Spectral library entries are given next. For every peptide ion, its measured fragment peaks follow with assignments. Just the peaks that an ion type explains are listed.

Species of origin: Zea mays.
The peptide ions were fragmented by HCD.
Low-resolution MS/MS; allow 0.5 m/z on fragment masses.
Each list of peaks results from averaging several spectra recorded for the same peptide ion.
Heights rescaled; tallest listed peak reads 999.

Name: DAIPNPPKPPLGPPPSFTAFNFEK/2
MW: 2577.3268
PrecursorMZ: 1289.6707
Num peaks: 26
187.19 44 b2
300.26 37 b3
397.38 36 b4
423.31 67 y3
537.34 98 y4
538.32 30 y4 13C
684.48 73 y5
755.50 62 y6
856.53 56 y7
873.85 204 y16^2+
937.80 46 y17^2+
986.50 30 y8-NH3
1025.91 90 y19-H2O^2+
1034.95 999 y19^2+
1140.44 535 y21^2+
1197.69 57 b12
1232.45 35 y23^2+
1284.67 49 y11
1285.69 45 y11 13C
1381.78 139 y12
1382.74 119 y12 13C
1438.76 99 y13
1439.83 74 y13 13C
1648.96 41 y15
1745.92 287 y16
1746.93 308 y16 13C
Assignment confidence: 0.99

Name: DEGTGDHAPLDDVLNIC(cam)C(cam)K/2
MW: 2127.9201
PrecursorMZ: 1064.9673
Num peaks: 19
129.14 544 y1-H2O
147.24 272 y1
307.20 293 y2
467.29 464 y3
684.43 256 a7
694.33 581 y5 or b7-H2O
712.33 439 b7
718.47 254 b14^2+
778.15 271 y13^2+
783.42 670 b8
807.60 320 y6
993.63 206 b10
1007.53 286 y18^2+
1021.61 433 y8
1056.14 306 p-H2O^2+
1223.61 260 b12
1322.61 323 b13
1346.65 999 y11
1347.79 487 y11 13C
Assignment confidence: 0.99